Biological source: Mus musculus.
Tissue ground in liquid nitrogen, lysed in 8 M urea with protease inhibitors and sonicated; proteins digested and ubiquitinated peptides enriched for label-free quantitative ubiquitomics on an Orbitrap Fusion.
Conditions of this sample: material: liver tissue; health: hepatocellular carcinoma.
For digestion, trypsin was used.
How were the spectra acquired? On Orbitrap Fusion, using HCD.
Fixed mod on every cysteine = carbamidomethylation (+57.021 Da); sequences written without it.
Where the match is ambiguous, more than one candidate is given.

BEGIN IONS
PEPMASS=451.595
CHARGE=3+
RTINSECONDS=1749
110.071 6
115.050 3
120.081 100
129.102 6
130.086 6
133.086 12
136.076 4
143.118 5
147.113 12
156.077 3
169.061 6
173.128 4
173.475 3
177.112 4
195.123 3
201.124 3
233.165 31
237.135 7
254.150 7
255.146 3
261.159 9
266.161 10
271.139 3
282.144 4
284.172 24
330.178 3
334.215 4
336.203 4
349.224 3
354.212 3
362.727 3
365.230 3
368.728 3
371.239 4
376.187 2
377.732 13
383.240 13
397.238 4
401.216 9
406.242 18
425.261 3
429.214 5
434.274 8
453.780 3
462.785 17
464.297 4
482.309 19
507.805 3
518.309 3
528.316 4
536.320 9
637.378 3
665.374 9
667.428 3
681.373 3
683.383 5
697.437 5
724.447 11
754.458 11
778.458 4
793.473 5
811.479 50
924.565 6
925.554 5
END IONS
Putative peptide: [-17.0265]-QGLFLSK[+114.0429]VVHK, near certain
Formula: C63H101N17O16
Calculated monoisotopic mass: 1351.7612 Da
Bond coverage: 9 of 10
Measured neutral mass: 1351.763 Da
Order not shown by the fragments: Q1-G2
Ions assigned: y1 at 147.113, y2 at 284.172, y3 at 383.240, y4 at 482.309, y5 at 724.447, y5 2+ at 362.727, y6 at 811.479, y6 2+ at 406.242, y7 at 924.565, y7 2+ at 462.785, y8 2+ at 536.320, b2 at 169.061, b3 at 282.144, b4 at 429.214, y1-H2O at 129.102, y1-NH3 at 130.086, y2-H2O at 266.161, y3-H2O at 365.230, y4-H2O at 464.297, y5-NH3 2+ at 354.212, y6-H2O at 793.473, y6-H2O 2+ at 397.238, y7-H2O 2+ at 453.780, a3 at 254.150, a4 at 401.216, internal-LS-CO at 173.128, internal-LS at 201.124, internal-LF-CO at 233.165, internal-VH at 237.135, internal-LF at 261.159, internal-SK[+114.0429] at 330.178, internal-VVH at 336.203, internal-SK[+114.0429]VV at 528.316, imm H at 110.071, imm F at 120.081